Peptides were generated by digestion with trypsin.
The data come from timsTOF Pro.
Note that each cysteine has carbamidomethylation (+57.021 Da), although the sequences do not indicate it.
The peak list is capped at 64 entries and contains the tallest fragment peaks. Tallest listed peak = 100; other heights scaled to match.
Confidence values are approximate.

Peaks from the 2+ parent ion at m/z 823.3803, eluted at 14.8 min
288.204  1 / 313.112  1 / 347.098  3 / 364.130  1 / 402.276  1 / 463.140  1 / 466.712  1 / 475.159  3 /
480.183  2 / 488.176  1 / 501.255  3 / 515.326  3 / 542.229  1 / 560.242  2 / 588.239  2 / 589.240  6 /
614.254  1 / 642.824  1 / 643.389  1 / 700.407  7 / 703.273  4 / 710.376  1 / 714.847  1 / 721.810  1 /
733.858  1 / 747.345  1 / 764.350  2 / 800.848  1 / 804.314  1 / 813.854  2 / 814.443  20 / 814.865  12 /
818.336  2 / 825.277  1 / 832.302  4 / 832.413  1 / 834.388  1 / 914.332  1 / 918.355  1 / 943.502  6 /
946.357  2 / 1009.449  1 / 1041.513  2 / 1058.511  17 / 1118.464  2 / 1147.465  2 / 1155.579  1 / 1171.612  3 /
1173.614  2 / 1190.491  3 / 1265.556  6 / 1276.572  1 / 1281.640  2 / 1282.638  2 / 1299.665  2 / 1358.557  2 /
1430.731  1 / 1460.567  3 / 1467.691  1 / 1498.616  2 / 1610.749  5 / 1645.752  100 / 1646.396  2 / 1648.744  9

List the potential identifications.
CGEQLDENGQNLIR (0.99)

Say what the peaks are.
288.204 y2, 515.326 y4, 643.389 y5, 700.407 y6, 814.443 y7, 943.502 y8, 1058.511 y9, 1171.612 y10, 1299.665 y11, 714.847 y12++, 347.098 b3, 475.159 b4, 588.239 b5, 703.273 b6, 832.302 b7, 946.357 b8, 1358.557 b12, 1041.513 y9-NH3, 1281.640 y11-H2O, 1282.638 y11-NH3, 1467.691 y13-H2O, 804.314 a7, 918.355 a8, 814.865 p-NH3++, 1645.752 p